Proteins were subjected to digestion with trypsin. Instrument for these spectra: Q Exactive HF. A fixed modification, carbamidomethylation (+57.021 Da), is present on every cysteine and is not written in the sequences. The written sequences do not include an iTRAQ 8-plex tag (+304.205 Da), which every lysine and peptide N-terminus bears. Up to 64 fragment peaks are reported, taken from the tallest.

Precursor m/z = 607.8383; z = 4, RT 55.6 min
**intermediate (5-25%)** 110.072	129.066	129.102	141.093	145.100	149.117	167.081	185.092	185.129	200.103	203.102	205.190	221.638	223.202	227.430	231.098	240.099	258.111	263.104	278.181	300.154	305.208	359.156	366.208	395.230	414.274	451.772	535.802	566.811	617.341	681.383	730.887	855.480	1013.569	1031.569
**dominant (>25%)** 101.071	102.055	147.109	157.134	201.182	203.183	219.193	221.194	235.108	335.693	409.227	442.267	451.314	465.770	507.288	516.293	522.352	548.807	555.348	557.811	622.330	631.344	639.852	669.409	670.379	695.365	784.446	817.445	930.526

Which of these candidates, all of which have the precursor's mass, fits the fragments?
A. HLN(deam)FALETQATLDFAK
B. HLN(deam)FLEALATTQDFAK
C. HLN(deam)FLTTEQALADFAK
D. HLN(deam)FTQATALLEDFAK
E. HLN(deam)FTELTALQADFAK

C

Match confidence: 99%
Assignments:
101.071,Imm-Q
102.055,Imm-E
110.072,Imm-H
157.134,int(AL-28)
185.092,int(TT-18)
185.129,int(AL)
200.103,int(QA)
203.102,int(TT)
221.638,b_1(2+)
231.098,int(TE)
278.181,b_2(2+)
300.154,int(LAD)
305.208,tag ion
335.693,b_3(2+)
359.156,int(TEQ)
409.227,b_4(2+)
414.274,a_1
442.267,b_1
451.314,y_1
465.770,b_5(2+)
507.288,b_6-18(2+)
516.293,b_6(2+)
522.352,y_2
555.348,b_2
557.811,b_7-18(2+)
566.811,b_7(2+)
622.330,b_8-18(2+)
631.344,b_8(2+)
639.852,y_9-18(2+)
669.409,y_3
670.379,b_3
695.365,b_9(2+)
730.887,b_10(2+)
784.446,y_4
817.445,b_4
855.480,y_5
930.526,b_5
1013.569,b_6-18
1031.569,b_6